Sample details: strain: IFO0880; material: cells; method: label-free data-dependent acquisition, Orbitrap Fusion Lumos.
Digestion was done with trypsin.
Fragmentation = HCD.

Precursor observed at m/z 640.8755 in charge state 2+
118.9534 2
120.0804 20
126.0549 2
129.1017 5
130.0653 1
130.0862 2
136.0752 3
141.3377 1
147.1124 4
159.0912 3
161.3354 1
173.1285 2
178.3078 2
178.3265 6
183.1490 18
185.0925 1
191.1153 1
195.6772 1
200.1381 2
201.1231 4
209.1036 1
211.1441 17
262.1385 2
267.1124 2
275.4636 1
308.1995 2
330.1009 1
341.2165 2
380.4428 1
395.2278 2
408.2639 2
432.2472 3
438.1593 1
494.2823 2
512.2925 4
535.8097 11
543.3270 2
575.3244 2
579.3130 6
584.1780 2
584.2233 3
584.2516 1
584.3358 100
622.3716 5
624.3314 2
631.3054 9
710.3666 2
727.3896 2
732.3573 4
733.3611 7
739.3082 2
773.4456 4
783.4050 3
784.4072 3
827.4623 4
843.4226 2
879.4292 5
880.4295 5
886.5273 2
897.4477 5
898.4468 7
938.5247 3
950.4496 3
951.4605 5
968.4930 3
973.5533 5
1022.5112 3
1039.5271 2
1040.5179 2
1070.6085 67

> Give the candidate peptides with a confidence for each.
1) LPPSLEALLAEK (99%)

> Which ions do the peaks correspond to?
y1 147.11; y7 773.45; y8 886.53; y9 973.55; y10 1070.61; y10++ 535.81; y11++ 584.34; b2 211.14; b3 308.20; b4 395.23; y1-H2O 129.10; y1-NH3 130.09; y11-H2O++ 575.32; a2 183.15; internal SL-CO 173.13; internal PS 185.09; internal SL 201.12